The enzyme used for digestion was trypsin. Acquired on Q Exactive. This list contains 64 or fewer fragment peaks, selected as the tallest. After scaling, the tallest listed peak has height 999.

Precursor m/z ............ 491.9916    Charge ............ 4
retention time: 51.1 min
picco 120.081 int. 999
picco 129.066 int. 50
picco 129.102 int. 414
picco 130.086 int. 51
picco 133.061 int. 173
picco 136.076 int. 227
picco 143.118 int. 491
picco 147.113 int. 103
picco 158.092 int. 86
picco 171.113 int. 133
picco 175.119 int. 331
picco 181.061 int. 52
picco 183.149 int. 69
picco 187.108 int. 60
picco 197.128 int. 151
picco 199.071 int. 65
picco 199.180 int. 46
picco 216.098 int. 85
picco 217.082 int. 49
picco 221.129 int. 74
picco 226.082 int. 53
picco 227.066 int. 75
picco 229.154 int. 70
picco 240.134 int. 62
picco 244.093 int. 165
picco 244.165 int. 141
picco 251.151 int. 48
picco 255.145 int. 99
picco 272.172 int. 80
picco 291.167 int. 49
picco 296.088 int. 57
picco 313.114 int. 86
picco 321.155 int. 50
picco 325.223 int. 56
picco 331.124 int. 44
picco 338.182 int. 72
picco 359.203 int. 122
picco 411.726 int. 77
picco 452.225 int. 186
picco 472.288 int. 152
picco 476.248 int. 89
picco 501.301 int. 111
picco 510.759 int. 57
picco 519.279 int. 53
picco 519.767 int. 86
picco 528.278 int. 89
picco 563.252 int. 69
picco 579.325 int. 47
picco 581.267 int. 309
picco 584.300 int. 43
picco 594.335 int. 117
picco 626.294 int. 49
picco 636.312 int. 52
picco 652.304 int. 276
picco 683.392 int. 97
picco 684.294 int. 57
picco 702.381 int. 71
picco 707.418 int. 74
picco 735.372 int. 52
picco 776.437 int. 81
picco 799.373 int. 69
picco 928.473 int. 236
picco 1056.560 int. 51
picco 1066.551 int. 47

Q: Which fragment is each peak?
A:
mz,ion
175.119,y1 +R
338.182,y2 +Y
452.225,y3 +N
581.267,y4 +E
652.304,y5 +A
799.373,y6 +F
594.335,b6
707.418,b7 +L
411.726,b8²⁺ +N(deam)
476.248,b9²⁺ +E
519.767,b10²⁺ +S
158.092,y1-NH3
321.155,y2-NH3
563.252,y4-H2O
510.759,b10-H2O²⁺
199.071,ES-H2O internal
216.098,SQ internal
217.082,ES internal
226.082,EN-H2O internal
244.093,EN internal
251.151,LH internal
120.081,immonium F
136.076,immonium Y

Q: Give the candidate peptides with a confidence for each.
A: KGGTLHLN(deam)ESQFAENYR, probability 98%